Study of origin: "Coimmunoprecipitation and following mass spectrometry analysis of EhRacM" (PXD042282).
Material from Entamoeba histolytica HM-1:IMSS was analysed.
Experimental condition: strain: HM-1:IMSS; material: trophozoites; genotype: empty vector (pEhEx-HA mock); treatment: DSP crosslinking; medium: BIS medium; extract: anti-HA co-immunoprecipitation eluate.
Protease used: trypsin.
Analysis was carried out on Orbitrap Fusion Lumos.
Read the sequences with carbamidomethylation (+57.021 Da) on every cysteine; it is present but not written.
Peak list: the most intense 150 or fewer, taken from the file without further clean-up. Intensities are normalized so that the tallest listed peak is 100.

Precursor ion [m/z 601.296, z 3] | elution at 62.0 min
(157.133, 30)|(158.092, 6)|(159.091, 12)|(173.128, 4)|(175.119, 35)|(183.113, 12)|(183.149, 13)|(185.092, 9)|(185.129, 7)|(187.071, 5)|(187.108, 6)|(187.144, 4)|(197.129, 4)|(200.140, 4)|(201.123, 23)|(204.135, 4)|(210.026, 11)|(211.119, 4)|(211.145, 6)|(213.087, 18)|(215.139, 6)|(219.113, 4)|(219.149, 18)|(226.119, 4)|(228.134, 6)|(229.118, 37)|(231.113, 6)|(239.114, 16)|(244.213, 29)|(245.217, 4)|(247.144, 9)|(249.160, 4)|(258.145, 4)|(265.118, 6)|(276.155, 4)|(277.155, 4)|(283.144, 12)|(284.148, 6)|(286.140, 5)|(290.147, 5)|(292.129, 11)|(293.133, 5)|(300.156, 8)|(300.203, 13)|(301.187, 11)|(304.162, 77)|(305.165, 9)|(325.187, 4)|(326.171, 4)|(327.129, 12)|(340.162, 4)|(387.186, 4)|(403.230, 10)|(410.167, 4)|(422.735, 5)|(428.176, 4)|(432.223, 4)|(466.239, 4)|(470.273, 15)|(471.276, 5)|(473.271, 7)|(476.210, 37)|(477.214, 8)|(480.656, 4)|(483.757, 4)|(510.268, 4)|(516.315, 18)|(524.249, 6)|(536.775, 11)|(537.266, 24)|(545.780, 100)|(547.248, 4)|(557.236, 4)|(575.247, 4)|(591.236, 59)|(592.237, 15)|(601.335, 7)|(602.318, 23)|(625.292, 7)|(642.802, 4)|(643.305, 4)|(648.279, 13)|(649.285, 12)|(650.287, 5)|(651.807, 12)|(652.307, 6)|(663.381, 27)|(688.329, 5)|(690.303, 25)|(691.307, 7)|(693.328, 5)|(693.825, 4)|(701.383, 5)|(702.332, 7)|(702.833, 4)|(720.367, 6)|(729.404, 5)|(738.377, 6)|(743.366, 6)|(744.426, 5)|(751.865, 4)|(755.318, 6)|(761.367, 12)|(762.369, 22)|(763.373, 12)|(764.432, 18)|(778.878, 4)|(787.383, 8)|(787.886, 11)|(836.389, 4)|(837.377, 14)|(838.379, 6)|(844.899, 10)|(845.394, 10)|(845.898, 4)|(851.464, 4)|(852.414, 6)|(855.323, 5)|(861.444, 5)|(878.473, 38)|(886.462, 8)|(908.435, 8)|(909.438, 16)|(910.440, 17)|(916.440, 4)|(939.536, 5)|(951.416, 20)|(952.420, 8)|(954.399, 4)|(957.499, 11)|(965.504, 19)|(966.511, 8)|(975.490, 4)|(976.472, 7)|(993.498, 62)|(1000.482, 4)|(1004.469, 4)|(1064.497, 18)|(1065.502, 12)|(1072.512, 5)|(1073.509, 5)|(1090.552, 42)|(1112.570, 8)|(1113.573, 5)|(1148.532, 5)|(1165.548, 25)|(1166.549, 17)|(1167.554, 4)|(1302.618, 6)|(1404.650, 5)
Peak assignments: 304.162: y(2); 591.236: y(5); 229.118: b(2); 476.210: y(4); 175.119: y(1); 1165.548: y(10); 690.303: y(6); 201.123: a(2); 951.416: y(8); 965.504: b(9); 1064.497: y(9); 1166.549: y(10)+i; 592.237: y(5)+i; 837.377: y(7); 1065.502: y(9)+i; 651.807: y(11)²⁺; 787.886: y(14)²⁺+i; 845.394: y(15)²⁺+i; 844.899: y(15)²⁺; 305.165: y(2)+i; 477.214: y(4)+i; 966.511: b(9)+i; 1112.570: b(10); 787.383: y(14)²⁺; 952.420: y(8)+i; 300.156: b(3); 702.332: y(12)²⁺; 691.307: y(6)+i; 738.377: b(7); 652.307: y(11)²⁺+i; 158.092: y(1)-NH3; 720.367: b(7)-H2O; 838.379: y(7)+i; 1302.618: y(11); 693.328: y(12)-H2O²⁺; 1113.573: b(10)+i; 286.140: internal DAV; 1148.532: y(10)-NH3; 836.389: y(15)-NH3²⁺; 751.865: y(13)²⁺; 1167.554: y(10)+2i; 466.239: internal HTLN; 643.305: y(11)-H2O²⁺+i; 702.833: y(12)²⁺+i; 845.898: y(15)²⁺+2i; 851.464: b(8); 340.162: internal THT; 642.802: y(11)-H2O²⁺; 693.825: y(12)-H2O²⁺+i; 778.878: y(14)-NH3²⁺; 387.186: internal DAVT
Top candidate: IDAVTHTLNFVDGDER (99%)
PTMs: none | Calculated monoisotopic mass: 1800.8642 Da | Explained intensity: 38% | Backbone bonds with an ion: 14 of 15 | Protein match: COP9 signalosome complex subunit 1, putative (EHI_182890, A0A8U0WPD1) | Position in protein: 346-361 | Protein's organism: Entamoeba histolytica | Order taken from the database: G13-D14